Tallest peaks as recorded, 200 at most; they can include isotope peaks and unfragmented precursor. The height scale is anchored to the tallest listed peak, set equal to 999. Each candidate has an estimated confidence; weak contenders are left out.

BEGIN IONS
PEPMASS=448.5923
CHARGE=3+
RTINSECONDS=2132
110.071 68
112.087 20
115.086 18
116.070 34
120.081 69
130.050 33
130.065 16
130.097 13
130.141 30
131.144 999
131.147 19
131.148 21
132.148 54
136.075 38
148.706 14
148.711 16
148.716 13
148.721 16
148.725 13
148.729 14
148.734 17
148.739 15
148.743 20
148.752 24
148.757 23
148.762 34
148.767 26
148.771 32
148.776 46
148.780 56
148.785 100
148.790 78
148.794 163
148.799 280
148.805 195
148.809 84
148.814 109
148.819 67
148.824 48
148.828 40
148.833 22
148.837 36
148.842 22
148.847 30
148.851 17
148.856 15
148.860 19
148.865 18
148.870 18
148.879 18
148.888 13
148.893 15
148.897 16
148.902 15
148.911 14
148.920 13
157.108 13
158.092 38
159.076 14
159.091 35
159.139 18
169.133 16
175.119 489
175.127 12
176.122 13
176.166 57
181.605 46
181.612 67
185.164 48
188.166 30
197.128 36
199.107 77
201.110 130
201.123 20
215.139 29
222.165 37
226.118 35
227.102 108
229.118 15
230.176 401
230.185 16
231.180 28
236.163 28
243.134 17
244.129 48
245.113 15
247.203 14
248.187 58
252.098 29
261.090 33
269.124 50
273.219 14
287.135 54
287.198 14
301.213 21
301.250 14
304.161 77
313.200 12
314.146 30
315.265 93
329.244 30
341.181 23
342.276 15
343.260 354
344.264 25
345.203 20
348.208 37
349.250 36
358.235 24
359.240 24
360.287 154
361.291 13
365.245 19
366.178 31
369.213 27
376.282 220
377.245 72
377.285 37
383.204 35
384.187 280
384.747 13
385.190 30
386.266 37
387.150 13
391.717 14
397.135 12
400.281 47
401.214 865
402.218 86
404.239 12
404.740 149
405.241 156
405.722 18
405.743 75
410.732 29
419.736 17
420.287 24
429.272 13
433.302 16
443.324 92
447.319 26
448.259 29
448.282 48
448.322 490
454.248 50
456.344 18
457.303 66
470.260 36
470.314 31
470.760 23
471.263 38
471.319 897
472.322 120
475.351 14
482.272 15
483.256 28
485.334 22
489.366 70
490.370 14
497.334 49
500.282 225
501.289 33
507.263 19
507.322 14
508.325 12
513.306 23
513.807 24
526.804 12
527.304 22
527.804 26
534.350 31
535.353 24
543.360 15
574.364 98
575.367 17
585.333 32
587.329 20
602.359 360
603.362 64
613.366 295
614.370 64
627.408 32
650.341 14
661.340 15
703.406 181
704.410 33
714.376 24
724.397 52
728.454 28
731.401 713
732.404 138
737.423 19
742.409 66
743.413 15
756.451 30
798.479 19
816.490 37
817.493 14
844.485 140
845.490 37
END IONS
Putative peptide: [TMT6plex]-LQMELVPER
Estimated confidence: confident, 99%
Next best: nothing close
Modified residues: a TMT 6/10/11-plex tag on the N-terminus
Theoretical neutral mass: 1342.7482 Da
Bonds covered: 6 of 8
Protein match: DNA-directed RNA polymerase subunit beta (rpoB, P0A8V4)
Position in protein: 237-245
Species: Escherichia coli
Measured neutral mass: 1342.755 Da
Order not shown by the fragments: L1-M3
Peak assignments:
175.119 → y1
304.161 → y2
401.214 → y3
201.110 → y3++
500.282 → y4
613.366 → y5
742.409 → y6
602.359 → b3
731.401 → b4
844.485 → b5
157.108 → y1-H2O
158.092 → y1-NH3
287.135 → y2-NH3
383.204 → y3-H2O
384.187 → y3-NH3
482.272 → y4-H2O
483.256 → y4-NH3
724.397 → y6-H2O
816.490 → a5
169.133 → VP-CO internal
197.128 → VP internal
199.107 → PE-CO internal
215.139 → EL-CO internal
227.102 → PE internal
243.134 → EL internal
261.090 → ME internal
112.087 → immonium R-NH3
130.141 → reporter
131.144 → reporter
131.147 → reporter
131.148 → reporter
132.148 → reporter iso1
176.122 → y1 iso1
385.190 → y3-NH3 iso1
402.218 → y3 iso1
501.289 → y4 iso1
603.362 → b3 iso1
614.370 → y5 iso1
732.404 → b4 iso1
743.413 → y6 iso1
817.493 → a5 iso1
845.490 → b5 iso1

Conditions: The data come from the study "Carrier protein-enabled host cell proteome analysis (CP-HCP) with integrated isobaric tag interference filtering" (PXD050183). The sample is from Escherichia coli. The peptides come from proteins digested with trypsin. Spectra from Orbitrap Fusion, fragmentation method HCD.